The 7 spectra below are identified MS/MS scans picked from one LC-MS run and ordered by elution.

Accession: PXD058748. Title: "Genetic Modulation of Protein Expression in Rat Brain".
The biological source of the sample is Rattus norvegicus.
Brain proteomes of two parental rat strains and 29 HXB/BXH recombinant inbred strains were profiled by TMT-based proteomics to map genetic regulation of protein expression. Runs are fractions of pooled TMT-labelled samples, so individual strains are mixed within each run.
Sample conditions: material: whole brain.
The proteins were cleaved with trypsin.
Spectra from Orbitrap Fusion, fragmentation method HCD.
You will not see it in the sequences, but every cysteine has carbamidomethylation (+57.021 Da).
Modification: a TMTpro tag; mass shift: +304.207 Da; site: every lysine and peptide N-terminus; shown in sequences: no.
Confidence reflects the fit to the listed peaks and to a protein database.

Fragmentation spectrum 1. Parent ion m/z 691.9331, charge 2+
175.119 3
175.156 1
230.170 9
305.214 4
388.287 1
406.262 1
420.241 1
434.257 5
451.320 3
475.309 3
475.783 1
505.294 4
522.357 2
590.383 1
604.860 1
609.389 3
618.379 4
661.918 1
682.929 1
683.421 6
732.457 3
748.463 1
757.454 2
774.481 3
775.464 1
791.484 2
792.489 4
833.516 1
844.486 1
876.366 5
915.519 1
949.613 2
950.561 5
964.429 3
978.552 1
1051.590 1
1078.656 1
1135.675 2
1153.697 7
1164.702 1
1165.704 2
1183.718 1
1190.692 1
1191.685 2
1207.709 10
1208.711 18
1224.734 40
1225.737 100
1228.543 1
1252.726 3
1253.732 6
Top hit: EAIRSAK [fairly confident]
Formula: C48[13C]14H109N13[15N]4O17 | Calculated monoisotopic mass: 1381.8538 Da | Intensity explained: 16% | Bonds covered: 6 of 6
Fragment annotation:
683.421 → p-NH3++
434.257 → b1
305.214 → cleaved tag
618.379 → b3
505.294 → b2
451.320 → y1
774.481 → b4
475.309 → y6++
609.389 → y3
949.613 → y6
757.454 → b4-NH3
522.357 → y2
844.486 → b5-NH3
748.463 → y4-NH3
915.519 → b6-NH3
406.262 → a1
682.929 → p-H2O++
590.383 → a3

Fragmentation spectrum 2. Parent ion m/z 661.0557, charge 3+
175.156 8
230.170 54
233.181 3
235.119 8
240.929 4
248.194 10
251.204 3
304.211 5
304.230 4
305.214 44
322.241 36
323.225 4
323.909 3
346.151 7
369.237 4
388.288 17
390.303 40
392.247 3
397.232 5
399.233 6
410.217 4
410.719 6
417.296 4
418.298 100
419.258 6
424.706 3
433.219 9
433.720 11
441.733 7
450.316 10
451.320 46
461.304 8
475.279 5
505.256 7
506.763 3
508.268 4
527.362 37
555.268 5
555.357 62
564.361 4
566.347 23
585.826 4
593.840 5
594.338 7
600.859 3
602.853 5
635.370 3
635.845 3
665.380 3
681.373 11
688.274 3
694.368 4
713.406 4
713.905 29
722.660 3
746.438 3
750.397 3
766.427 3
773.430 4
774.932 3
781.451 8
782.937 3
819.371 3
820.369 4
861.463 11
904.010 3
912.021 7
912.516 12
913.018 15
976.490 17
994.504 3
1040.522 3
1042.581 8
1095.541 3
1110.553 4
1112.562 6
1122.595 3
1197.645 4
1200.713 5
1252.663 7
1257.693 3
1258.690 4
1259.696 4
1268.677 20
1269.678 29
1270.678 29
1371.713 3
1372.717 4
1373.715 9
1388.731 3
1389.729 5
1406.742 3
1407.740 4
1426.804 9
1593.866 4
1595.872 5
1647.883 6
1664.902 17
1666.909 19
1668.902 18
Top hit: LHPESKDDK [confident]
Formula: C69[13C]21H148N16[15N]6O26 | Calculated monoisotopic mass: 1980.1462 Da | Intensity explained: 44% | Bonds covered: 7 of 8
Fragment annotation:
418.298 → b1
555.357 → b2
451.320 → y1
305.214 → cleaved tag
390.303 → a1
527.362 → a2
713.905 → y7++
566.347 → y2
976.490 → PESKDD internal
861.463 → PESKD internal
681.373 → y3
1426.804 → y7
781.451 → b4
1200.713 → y5
773.430 → y8-H2O++
750.397 → SKDD internal
600.859 → y5++
746.438 → PESK internal
635.370 → SKD internal
665.380 → y6++

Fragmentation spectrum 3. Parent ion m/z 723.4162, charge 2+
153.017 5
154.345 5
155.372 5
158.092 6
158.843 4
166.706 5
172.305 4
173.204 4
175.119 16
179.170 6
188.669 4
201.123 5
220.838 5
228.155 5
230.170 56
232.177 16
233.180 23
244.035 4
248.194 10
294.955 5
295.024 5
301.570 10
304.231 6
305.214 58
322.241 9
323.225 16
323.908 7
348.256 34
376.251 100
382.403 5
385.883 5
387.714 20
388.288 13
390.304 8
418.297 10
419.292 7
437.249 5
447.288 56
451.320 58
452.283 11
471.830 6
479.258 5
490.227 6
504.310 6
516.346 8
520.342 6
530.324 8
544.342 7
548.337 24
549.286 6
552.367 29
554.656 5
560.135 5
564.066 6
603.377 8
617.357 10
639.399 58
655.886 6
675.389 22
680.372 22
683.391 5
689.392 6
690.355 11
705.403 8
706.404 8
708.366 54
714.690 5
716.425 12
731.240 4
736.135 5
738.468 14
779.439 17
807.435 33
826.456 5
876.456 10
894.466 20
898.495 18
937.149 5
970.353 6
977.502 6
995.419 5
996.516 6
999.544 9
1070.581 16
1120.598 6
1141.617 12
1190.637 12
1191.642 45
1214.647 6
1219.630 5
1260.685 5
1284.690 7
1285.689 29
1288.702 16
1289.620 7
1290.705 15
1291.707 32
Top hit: AATCVSTK [confident]
Formula: C49[13C]14H110N12[15N]4O19S | Calculated monoisotopic mass: 1444.8205 Da | Intensity explained: 49% | Bonds covered: 7 of 7
Fragment annotation:
376.251 → b1
305.214 → cleaved tag
639.399 → y3
451.320 → y1
447.288 → b2
708.366 → b4
348.256 → a1
807.435 → b5
552.367 → y2
548.337 → b3
680.372 → a4
894.466 → b6
898.495 → y5
779.439 → a5
1070.581 → y7
738.468 → y4
690.355 → b4-H2O
876.456 → b6-H2O
999.544 → y6
530.324 → b3-H2O
419.292 → a2
977.502 → b7-H2O
520.342 → a3

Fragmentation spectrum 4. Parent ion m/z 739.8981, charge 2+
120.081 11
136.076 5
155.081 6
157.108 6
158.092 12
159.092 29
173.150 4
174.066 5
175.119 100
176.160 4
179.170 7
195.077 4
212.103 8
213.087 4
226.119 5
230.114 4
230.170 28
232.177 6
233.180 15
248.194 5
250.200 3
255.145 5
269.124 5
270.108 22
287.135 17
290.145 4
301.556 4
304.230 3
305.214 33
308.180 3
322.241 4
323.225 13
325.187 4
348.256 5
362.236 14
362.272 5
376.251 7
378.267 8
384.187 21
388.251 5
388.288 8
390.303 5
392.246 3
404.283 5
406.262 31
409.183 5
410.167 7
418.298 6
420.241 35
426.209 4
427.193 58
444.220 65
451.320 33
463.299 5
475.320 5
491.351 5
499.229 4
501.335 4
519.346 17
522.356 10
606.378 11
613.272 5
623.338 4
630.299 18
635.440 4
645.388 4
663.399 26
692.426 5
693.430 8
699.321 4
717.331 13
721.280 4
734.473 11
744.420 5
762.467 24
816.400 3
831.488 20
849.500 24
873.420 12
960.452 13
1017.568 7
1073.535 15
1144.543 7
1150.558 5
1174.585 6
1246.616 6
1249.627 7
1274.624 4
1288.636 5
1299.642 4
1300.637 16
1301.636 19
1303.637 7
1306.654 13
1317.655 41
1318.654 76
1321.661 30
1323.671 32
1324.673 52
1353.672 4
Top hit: TLSGVSWPGDR [confident]
Formula: C59[13C]7H104N16[15N]2O20 | Calculated monoisotopic mass: 1477.7850 Da | Intensity explained: 45% | Bonds covered: 9 of 10
Fragment annotation:
175.119 → y1
444.220 → y4
427.193 → y4-NH3
305.214 → cleaved tag
406.262 → b1
159.092 → imm(W)
663.399 → b4
849.500 → b6
762.467 → b5
270.108 → PGD internal
831.488 → b6-H2O
630.299 → y5
519.346 → b2
1073.535 → y10
960.452 → y9
717.331 → y6
158.092 → y1-NH3
873.420 → y8
734.473 → a5
606.378 → b3
378.267 → a1
1017.568 → b7-H2O
157.108 → y1-H2O
613.272 → y5-NH3
491.351 → a2
501.335 → b2-H2O
645.388 → b4-H2O
290.145 → y2
426.209 → y4-H2O
699.321 → y6-H2O
816.400 → y7

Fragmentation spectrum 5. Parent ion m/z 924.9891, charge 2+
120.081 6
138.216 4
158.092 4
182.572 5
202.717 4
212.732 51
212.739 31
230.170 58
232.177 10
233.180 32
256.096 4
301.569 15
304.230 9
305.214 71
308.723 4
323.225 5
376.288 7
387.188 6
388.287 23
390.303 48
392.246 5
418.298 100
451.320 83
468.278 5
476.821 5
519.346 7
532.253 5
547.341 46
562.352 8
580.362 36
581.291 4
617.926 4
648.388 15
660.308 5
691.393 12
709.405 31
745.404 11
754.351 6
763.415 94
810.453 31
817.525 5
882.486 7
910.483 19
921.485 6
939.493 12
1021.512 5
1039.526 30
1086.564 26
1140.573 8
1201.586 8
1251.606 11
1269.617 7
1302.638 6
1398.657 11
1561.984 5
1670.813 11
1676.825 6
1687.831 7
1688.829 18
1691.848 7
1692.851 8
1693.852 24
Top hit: LETDFETEEK [confident]
Formula: C69[13C]14H131N13[15N]4O29 | Calculated monoisotopic mass: 1847.9650 Da | Intensity explained: 65% | Bonds covered: 9 of 9
Fragment annotation:
418.298 → b1
763.415 → b4
451.320 → y1
305.214 → cleaved tag
390.303 → a1
547.341 → b2
580.362 → y2
709.405 → y3
810.453 → y4
1039.526 → b6
1086.564 → y6
910.483 → b5
648.388 → b3
691.393 → y3-H2O
939.493 → y5
1398.657 → b9
1251.606 → b8-H2O
745.404 → b4-H2O
1140.573 → b7
1201.586 → y7
562.352 → y2-H2O
882.486 → a5
519.346 → a2
1269.617 → b8
921.485 → y5-H2O
120.081 → imm(F)
1302.638 → y8
1021.512 → b6-H2O

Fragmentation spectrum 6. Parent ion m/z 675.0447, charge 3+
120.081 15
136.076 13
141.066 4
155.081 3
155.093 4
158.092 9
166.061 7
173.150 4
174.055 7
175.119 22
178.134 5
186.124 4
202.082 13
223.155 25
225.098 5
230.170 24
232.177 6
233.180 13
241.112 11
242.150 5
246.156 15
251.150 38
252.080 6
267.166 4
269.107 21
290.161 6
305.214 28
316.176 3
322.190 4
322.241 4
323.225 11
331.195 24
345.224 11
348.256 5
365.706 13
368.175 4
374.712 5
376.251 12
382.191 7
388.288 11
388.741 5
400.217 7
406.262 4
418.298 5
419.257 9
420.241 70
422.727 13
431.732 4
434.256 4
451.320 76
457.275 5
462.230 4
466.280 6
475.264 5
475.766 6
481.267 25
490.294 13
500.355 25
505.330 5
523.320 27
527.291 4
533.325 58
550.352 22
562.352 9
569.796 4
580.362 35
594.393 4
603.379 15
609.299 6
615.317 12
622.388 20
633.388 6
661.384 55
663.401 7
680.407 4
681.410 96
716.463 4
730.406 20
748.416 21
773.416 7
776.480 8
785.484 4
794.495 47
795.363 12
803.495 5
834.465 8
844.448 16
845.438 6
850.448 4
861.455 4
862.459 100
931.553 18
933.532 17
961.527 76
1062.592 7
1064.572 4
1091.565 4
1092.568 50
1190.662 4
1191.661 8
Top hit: DLQSNVMHLTEK [confident]
Formula: C75[13C]14H149N19[15N]4O27S | Calculated monoisotopic mass: 2022.1065 Da | Intensity explained: 64% | Bonds covered: 11 of 11
Fragment annotation:
862.459 → b5
681.410 → y3
451.320 → y1
961.527 → b6
420.241 → b1
533.325 → b2
661.384 → b3
1092.568 → b7
794.495 → y4
251.150 → HL internal
580.362 → y2
305.214 → cleaved tag
223.155 → HL-CO internal
748.416 → b4
269.107 → MH internal
730.406 → b4-H2O
931.553 → y5
933.532 → a6
844.448 → b5-H2O
202.082 → SN internal
615.317 → b8++
241.112 → MH-CO internal
562.352 → y2-H2O
776.480 → y4-H2O
834.465 → a5
382.191 → MHL internal
663.401 → y3-H2O
1062.592 → y6
466.280 → y5++
845.438 → b5-NH3
633.388 → a3
457.275 → y5-H2O++
505.330 → a2
242.150 → LQ internal
1064.572 → a7
368.175 → VMH internal

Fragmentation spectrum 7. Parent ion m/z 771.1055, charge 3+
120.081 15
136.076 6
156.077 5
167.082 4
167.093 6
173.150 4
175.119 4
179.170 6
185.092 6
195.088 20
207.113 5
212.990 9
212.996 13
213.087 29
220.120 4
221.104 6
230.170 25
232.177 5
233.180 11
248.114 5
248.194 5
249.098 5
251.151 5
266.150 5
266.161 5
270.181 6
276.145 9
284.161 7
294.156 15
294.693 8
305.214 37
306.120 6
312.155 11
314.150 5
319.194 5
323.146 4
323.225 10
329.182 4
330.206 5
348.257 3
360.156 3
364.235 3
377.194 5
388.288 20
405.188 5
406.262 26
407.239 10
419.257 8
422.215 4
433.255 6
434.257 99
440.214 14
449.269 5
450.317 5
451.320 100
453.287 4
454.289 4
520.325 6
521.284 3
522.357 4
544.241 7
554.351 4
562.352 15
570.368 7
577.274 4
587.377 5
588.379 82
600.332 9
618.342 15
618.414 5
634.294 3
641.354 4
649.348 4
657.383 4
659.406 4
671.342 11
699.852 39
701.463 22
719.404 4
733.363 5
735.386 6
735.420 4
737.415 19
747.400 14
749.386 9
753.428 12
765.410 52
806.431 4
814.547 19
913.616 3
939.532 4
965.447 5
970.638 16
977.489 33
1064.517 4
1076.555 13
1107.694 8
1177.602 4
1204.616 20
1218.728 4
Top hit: EPSFPDVQHGVLIHK [confident]
Formula: C94[13C]14H169N23[15N]4O28 | Calculated monoisotopic mass: 2310.2981 Da | Intensity explained: 71% | Bonds covered: 12 of 14
Fragment annotation:
451.320 → y1
434.257 → b1
588.379 → y2
765.410 → b4
699.852 → b10++
305.214 → cleaved tag
977.489 → b6
213.087 → PD internal
406.262 → a1
701.463 → y3
195.088 → HG internal
1204.616 → b8
814.547 → y4
737.415 → a4
970.638 → y6
120.081 → imm(F)
618.342 → b3
294.156 → HGV internal
440.214 → PDVQ internal
747.400 → b4-H2O
1076.555 → b7
312.155 → PDV internal
671.342 → b9++
407.239 → HGVL internal
749.386 → b11++
600.332 → b3-H2O
1107.694 → y7
294.693 → y2++
570.368 → y2-H2O
544.241 → PSFPD internal
270.181 → GVL internal
185.092 → PS internal
167.093 → HG-CO internal
251.151 → IH internal
167.082 → PS-H2O internal
554.351 → y7++
1218.728 → y8-NH3
422.215 → VQHG internal
939.532 → y14++
323.146 → QHG internal
577.274 → PDVQH internal
659.406 → y9-NH3++
913.616 → y5
634.294 → PDVQHG internal
364.235 → LIH internal
360.156 → FPD internal